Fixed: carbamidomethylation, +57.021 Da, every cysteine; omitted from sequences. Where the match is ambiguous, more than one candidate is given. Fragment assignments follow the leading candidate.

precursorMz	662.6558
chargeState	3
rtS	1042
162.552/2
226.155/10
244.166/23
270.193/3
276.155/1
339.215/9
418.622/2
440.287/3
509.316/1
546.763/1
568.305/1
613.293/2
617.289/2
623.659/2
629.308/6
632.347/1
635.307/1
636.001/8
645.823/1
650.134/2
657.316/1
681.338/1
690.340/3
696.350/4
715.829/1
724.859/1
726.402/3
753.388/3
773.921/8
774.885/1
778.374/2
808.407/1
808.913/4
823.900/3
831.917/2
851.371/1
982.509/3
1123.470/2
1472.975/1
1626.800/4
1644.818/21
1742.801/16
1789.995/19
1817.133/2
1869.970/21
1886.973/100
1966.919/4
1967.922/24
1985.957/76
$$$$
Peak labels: 244.166 y2 +PK; 632.347 y6; 613.293 b11^2; 1742.801 b16; 226.155 y2-18; 1985.957 precursor
Peptide call: SRCRLFSSGSSESLMGPK
Certainty: low, 60%
Precursor neutral mass: 1984.946 Da

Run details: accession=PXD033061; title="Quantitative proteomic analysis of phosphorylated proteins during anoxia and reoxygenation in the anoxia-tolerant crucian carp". Source species: Carassius carassius. Experimental condition: material: brain; extract: phosphopeptides (TiO2 enrichment). Digest: trypsin. Instrument used: Q Exactive.